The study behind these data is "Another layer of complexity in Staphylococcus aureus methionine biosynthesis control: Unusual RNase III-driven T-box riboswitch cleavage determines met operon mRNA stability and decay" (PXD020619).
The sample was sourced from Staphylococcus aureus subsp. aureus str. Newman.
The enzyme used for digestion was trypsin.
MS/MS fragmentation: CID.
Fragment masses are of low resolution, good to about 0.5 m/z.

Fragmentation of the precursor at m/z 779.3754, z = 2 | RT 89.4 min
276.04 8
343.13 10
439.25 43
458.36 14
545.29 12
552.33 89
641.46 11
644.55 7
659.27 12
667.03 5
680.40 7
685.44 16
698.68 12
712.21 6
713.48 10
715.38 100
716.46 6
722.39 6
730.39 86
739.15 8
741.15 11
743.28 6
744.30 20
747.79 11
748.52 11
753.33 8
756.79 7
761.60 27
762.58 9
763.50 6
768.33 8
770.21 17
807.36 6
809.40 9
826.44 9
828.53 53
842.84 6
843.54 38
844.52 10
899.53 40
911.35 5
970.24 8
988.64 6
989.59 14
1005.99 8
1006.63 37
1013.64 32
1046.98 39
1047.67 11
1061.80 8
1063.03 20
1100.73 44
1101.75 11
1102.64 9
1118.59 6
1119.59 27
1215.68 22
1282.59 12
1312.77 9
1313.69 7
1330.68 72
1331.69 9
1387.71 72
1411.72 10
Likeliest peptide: [Carbamidomethyl]-IGDDSNALYLYEK 70%
Measured neutral mass: 1556.736 Da
Matched peaks: 439.25 -> y3; 552.33 -> y4; 715.38 -> y5; 828.53 -> y6; 899.53 -> y7; 1013.64 -> y8; 1100.73 -> y9; 1215.68 -> y10; 1330.68 -> y11; 1387.71 -> y12; 343.13 -> b3; 458.36 -> b4; 545.29 -> b5; 659.27 -> b6; 730.39 -> b7; 843.54 -> b8; 1006.63 -> b9; 1119.59 -> b10; 1282.59 -> b11; 1411.72 -> b12; 1312.77 -> y11-H2O; 685.44 -> y12-H2O++; 712.21 -> b7-H2O; 826.44 -> b8-NH3; 988.64 -> b9-H2O; 716.46 -> y5 M+1; 844.52 -> b8 M+1; 1101.75 -> y9 M+1; 1331.69 -> y11 M+1